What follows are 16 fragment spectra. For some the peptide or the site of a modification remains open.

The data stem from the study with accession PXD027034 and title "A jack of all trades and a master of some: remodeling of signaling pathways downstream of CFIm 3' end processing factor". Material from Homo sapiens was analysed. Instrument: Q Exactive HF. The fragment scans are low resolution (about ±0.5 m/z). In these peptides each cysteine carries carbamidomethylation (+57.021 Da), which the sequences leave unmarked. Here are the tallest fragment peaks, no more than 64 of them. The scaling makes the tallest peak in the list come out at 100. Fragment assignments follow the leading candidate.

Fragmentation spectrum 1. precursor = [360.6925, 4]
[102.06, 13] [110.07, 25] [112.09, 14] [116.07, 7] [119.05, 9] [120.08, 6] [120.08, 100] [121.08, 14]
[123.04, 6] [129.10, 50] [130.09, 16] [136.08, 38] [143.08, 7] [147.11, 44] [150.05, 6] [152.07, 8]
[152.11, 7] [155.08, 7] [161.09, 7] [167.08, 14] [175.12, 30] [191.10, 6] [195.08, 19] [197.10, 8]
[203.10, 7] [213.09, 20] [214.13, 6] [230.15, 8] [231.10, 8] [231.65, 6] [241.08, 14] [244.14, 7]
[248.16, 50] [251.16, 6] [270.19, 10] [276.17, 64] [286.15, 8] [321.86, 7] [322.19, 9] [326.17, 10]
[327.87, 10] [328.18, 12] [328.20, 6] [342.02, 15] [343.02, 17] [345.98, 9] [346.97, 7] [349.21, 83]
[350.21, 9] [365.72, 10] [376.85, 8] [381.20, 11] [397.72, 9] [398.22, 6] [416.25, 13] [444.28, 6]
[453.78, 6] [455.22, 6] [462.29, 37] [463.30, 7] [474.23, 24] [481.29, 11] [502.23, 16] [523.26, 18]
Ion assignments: none
Call: none found

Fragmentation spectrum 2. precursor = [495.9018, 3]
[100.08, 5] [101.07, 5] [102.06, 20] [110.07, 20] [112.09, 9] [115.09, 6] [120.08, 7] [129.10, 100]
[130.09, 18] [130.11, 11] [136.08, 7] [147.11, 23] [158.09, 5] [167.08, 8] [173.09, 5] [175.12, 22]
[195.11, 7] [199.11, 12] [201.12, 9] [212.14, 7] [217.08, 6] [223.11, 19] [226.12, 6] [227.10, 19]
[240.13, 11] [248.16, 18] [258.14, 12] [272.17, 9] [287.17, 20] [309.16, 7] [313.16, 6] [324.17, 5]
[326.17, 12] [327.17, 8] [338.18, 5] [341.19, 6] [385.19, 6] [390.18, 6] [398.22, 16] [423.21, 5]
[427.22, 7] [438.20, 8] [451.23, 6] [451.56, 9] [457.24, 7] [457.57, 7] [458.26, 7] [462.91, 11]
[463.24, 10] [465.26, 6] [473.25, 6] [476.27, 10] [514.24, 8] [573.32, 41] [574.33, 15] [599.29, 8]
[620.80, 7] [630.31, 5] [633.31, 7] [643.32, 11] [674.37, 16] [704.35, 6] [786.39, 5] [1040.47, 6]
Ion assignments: y1-H2O (129.10) | y1 (147.11) | imm(H) (110.07) | b5++ (248.16) | precursor-H3PO4+++ (463.24) | y6-H3PO4 (599.29) | b4 (438.20) | y12-H3PO4++ (630.31)
Call: KATHGT(+79.97)LGNS(+79.97)VLK
Certainty: 0.85
Alternatives: KES(+79.97)KEETPEVTK at M+1 (0.05)
Different peptides fit this precursor.

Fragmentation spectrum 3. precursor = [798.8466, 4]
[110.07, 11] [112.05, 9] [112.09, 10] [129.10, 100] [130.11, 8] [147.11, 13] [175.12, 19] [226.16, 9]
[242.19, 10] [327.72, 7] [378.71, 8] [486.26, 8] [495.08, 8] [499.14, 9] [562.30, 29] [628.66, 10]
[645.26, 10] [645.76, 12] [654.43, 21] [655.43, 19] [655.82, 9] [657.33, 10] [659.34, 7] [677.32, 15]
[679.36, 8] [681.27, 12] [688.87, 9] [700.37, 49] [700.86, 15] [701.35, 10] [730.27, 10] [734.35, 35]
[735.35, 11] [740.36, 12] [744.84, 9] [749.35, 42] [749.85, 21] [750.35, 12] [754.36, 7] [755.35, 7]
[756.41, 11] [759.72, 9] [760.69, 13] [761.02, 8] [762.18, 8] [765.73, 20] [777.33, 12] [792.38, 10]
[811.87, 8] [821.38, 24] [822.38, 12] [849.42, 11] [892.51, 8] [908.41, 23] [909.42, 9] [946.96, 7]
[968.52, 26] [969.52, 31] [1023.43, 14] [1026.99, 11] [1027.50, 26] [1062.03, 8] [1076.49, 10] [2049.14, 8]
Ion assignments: none
Call: no reliable match

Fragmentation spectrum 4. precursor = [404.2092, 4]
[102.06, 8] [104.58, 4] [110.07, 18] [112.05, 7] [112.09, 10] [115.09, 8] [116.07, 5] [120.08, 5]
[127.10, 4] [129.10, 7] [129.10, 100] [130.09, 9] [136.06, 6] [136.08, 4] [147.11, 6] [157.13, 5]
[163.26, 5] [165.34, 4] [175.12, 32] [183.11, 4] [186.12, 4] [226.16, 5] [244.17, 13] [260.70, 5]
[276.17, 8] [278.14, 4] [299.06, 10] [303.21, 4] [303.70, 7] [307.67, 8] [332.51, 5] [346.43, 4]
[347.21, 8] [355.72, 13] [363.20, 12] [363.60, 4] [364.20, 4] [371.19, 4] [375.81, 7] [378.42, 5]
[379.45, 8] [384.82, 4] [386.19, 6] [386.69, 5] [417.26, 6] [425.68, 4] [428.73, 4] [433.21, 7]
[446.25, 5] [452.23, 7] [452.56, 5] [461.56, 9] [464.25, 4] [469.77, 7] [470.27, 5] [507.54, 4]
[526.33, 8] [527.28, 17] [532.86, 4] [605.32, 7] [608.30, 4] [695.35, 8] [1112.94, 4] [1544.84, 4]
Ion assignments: y1-H2O (129.10) | y2++ (110.07) | b5-H2O (527.28) | b2++ (115.09) | y1 (147.11) | y6++ (371.19)
Call: KVESTKLSVS(+79.97)EQAK
Certainty: 0.35
Alternatives: KVES(+79.97)TKLSVSEQAK (0.30); KVEST(+79.97)KLSVSEQAK (0.15); KVESTKLS(+79.97)VSEQAK (0.10)
The doubt is over which residue is modified.

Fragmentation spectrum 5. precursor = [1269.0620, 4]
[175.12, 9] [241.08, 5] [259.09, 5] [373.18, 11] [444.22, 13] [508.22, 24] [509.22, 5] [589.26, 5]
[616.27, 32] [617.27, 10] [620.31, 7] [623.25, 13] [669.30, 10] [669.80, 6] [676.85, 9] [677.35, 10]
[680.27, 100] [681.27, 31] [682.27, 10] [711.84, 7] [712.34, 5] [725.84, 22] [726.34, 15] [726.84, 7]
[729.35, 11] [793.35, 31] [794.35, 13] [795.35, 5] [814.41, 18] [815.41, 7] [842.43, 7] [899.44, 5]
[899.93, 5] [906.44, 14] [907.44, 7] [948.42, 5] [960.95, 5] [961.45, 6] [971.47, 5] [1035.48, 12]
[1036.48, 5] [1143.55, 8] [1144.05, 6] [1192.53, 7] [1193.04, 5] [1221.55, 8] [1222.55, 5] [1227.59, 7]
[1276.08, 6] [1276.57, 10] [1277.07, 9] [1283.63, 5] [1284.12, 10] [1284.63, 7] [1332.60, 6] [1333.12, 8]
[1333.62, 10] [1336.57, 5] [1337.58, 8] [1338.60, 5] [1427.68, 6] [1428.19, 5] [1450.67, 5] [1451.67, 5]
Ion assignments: none
Call: no reliable match

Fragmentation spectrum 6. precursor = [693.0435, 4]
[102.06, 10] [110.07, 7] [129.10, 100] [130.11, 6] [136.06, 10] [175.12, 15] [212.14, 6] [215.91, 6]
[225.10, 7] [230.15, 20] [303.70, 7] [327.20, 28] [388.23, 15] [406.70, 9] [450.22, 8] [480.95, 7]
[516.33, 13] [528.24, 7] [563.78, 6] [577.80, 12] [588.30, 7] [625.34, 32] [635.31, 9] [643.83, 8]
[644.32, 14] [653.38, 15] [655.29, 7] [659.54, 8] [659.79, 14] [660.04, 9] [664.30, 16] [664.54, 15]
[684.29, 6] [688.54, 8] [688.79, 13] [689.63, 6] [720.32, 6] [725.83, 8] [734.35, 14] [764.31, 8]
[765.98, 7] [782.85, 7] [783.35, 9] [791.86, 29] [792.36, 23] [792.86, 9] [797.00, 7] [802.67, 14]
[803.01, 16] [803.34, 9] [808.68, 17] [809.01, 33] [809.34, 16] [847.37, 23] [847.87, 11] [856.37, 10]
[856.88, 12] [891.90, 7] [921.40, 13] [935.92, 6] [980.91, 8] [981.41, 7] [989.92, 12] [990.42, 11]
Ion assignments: none
Call: none found

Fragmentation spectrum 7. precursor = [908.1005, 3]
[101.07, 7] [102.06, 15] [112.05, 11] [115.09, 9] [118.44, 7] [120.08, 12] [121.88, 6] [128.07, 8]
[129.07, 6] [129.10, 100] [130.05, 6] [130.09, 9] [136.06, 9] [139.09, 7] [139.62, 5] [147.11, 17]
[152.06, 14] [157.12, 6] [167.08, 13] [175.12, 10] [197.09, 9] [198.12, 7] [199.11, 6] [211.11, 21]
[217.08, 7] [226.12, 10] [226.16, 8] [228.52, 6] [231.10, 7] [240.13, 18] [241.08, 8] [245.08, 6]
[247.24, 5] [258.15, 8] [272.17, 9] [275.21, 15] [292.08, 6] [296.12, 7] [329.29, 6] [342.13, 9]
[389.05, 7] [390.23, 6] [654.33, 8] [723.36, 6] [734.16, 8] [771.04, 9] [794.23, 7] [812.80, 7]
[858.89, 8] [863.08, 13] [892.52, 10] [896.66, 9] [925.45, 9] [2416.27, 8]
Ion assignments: none
Call: not identified

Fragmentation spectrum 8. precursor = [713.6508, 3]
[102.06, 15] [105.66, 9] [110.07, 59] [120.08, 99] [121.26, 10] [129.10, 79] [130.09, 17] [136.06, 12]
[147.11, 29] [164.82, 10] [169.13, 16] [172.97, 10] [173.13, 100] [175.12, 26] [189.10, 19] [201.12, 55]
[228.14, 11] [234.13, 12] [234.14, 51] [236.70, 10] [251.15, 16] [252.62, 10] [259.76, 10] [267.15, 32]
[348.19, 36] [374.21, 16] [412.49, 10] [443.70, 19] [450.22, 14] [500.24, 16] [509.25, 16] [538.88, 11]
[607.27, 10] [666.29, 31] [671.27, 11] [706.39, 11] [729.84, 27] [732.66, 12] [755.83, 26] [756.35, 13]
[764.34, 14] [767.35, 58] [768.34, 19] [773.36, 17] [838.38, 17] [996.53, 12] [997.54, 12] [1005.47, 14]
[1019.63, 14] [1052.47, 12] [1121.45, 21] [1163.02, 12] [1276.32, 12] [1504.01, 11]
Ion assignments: imm(F) (120.08) | y1-H2O (129.10) | imm(H) (110.07) | y7-H3PO4 (767.35) | y2 (234.14) | y6-H3PO4 (666.29) | y1 (147.11) | y7-H3PO4 13C (768.34) | y4-H3PO4 (374.21) | y6 (764.34) | imm(Y) (136.06) | y16+++ (671.27) | y4++ (236.70)
Call: KILHFHAT(+79.97)M(+15.99)VTYEGT(+79.97)SK
Certainty: 0.80
Alternatives: KILHFHATM(+15.99)VT(+79.97)YEGT(+79.97)SK (0.10); KILHFHAT(+79.97)M(+15.99)VTYEGTS(+79.97)K (0.05)
The doubt is over which residue is modified.

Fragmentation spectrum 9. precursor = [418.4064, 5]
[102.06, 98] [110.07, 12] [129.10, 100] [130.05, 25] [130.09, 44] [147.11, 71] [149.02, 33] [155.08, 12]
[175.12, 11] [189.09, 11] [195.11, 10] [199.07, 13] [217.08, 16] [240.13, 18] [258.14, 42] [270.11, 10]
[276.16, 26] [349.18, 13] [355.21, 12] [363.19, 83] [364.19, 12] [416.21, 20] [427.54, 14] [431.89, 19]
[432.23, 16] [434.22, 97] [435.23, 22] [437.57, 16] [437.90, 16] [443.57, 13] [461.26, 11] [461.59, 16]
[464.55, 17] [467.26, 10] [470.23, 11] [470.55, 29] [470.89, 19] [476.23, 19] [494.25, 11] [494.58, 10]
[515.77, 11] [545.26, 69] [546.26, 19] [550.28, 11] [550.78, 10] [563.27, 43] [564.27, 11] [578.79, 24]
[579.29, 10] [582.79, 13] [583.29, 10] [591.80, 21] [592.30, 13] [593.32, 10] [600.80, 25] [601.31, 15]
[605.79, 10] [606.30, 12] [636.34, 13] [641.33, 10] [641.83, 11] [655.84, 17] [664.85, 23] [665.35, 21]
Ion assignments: none
Call: unidentified

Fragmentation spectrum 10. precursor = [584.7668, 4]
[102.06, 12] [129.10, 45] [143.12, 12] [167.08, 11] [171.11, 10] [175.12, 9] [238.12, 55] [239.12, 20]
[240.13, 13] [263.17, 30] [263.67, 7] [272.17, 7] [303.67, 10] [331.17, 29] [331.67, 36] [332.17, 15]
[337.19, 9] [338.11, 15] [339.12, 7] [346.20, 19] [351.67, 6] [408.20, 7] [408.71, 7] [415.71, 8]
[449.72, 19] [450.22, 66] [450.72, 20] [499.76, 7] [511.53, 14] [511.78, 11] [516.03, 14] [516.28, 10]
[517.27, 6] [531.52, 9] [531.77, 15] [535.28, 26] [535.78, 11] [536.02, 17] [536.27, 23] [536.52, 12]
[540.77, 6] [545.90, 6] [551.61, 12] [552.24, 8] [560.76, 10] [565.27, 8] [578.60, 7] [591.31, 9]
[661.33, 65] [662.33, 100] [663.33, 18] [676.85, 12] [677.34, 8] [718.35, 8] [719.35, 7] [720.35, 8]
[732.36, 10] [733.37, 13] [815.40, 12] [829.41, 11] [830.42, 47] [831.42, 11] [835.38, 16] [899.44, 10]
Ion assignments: none
Call: unknown

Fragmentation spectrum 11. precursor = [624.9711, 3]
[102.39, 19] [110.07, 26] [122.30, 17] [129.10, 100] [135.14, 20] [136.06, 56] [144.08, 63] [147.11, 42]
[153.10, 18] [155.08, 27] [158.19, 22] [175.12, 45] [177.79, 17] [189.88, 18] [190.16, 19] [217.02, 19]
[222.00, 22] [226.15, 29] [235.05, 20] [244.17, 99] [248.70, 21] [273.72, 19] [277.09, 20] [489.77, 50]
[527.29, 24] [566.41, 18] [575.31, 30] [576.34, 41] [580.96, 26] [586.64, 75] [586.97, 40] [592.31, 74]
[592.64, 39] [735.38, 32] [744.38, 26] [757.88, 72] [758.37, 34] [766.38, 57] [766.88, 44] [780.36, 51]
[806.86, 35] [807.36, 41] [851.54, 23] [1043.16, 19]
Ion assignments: y1-H2O (129.10) | y2 (244.17) | precursor-H3PO4+++ (592.31) | b14-H3PO4++ (766.38) | b9-H3PO4++ (489.77) | y1 (147.11) | y2-H2O (226.15) | b7 (851.54) | y3++ (158.19)
Call: QT(+79.97)GVTRQQPPEQQAPK
Certainty: 0.50
Alternatives: QTGVT(+79.97)RQQPPEQQAPK (0.45)
The doubt is over which residue is modified.

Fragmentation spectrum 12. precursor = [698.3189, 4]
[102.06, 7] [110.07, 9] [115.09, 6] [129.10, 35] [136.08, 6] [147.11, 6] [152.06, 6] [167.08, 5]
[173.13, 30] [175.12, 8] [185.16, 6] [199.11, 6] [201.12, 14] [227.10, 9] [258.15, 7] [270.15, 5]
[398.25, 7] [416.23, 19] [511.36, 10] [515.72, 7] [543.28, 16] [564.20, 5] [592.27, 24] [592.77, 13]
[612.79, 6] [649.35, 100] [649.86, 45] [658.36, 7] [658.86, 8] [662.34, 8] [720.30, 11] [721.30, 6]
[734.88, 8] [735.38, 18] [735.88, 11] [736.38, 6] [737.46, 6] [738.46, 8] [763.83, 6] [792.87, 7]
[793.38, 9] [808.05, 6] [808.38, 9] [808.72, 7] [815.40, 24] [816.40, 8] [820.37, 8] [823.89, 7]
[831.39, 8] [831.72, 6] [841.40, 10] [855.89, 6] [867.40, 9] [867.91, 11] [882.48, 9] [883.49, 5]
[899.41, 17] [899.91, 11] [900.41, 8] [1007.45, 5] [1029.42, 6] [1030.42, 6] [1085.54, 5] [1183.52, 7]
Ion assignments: none
Call: not identified

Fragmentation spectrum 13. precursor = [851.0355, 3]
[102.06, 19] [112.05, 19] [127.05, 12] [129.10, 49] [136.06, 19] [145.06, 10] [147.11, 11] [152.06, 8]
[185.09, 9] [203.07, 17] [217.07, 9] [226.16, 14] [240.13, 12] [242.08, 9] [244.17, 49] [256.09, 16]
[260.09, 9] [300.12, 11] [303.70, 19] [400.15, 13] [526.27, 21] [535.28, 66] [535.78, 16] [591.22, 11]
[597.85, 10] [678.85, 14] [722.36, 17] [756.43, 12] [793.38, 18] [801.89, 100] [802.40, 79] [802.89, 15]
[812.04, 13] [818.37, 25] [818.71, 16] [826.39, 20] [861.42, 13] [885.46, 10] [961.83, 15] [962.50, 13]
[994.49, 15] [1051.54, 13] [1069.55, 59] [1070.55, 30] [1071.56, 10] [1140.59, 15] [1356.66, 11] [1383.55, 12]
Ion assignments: none
Call: unassigned

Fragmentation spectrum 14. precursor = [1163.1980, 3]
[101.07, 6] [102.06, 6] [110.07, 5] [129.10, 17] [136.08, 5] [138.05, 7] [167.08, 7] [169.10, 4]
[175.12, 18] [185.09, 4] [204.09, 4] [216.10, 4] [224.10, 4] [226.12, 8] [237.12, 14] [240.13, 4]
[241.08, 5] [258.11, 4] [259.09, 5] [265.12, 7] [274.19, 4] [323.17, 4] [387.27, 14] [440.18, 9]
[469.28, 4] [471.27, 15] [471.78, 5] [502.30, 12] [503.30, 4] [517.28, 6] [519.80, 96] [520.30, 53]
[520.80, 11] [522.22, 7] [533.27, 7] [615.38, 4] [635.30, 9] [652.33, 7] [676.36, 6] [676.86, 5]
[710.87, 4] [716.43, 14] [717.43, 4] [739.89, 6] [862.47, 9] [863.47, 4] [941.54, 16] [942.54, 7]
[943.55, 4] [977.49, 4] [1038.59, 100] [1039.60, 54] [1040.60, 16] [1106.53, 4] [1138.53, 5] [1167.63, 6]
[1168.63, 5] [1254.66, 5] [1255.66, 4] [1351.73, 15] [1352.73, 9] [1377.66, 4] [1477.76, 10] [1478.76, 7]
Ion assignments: none
Call: no confident match

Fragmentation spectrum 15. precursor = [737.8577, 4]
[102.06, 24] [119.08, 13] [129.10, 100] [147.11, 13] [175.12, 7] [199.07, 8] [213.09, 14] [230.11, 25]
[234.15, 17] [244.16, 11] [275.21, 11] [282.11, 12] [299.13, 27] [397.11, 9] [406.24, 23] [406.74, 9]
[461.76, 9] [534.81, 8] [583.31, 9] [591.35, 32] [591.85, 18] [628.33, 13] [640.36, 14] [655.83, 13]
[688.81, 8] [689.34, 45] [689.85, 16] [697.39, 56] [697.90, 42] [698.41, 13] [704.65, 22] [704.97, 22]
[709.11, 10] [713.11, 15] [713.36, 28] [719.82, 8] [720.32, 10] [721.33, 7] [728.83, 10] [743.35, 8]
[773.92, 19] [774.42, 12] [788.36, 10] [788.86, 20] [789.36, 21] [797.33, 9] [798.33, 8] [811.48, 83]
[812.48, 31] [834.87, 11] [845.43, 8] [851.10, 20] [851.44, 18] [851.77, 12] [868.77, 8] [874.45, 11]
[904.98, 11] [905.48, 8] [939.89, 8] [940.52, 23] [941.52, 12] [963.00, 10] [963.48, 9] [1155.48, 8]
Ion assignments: none
Call: none found

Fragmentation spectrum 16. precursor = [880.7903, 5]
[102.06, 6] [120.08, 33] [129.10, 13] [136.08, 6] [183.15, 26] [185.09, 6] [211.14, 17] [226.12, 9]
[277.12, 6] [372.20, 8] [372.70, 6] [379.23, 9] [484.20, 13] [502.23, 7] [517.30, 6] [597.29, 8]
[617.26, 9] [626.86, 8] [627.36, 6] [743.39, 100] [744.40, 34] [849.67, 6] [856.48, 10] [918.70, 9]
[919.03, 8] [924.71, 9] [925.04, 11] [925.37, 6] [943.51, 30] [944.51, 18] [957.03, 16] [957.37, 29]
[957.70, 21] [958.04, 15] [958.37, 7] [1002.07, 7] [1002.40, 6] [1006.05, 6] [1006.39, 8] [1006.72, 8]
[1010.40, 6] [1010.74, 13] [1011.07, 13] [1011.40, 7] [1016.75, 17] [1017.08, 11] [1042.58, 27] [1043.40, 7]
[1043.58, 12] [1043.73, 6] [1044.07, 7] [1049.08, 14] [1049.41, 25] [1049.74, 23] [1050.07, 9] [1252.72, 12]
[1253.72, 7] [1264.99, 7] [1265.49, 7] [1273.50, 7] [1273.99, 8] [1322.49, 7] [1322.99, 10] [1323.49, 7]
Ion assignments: none
Call: unassigned